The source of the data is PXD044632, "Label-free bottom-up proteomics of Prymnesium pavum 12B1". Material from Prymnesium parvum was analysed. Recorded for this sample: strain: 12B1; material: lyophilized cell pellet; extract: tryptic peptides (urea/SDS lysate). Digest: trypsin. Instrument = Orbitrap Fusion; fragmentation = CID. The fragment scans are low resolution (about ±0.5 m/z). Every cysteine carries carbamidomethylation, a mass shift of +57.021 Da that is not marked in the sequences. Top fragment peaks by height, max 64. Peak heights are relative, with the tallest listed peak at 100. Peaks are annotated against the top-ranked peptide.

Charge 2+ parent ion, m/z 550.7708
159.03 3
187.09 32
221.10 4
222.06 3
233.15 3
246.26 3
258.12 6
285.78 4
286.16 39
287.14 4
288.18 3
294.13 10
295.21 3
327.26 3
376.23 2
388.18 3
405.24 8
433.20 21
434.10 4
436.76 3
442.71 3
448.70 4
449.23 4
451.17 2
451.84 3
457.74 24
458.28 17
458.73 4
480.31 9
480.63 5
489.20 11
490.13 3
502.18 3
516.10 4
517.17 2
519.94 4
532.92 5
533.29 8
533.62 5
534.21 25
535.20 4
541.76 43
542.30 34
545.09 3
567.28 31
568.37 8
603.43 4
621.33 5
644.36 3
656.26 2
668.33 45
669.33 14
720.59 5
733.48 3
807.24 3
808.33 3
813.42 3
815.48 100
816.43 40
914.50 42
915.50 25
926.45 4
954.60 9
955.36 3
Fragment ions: 294.13 = y2, 480.31 = y3, 567.28 = y4, 668.33 = y5, 815.48 = y6, 914.50 = y7, 457.74 = y7^2, 187.09 = b2, 286.16 = b3, 433.20 = b4, 534.21 = b5, 621.33 = b6, 954.60 = b8, 258.12 = a3, 405.24 = a4, 926.45 = a8, 541.76 = precursor-18^2, 434.10 = b4+i, 535.20 = b5+i, 568.37 = y4+i, 669.33 = y5+i, 816.43 = y6+i, 915.50 = y7+i
Best hit: GEVFTSWFK [secure, 99%]
Error: -6.2 ppm
Bond coverage: 7 of 8
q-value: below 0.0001
Organism: Prymnesium parvum
Neutral mass: 1099.527 Da
Stretches of unproven order: G1-E2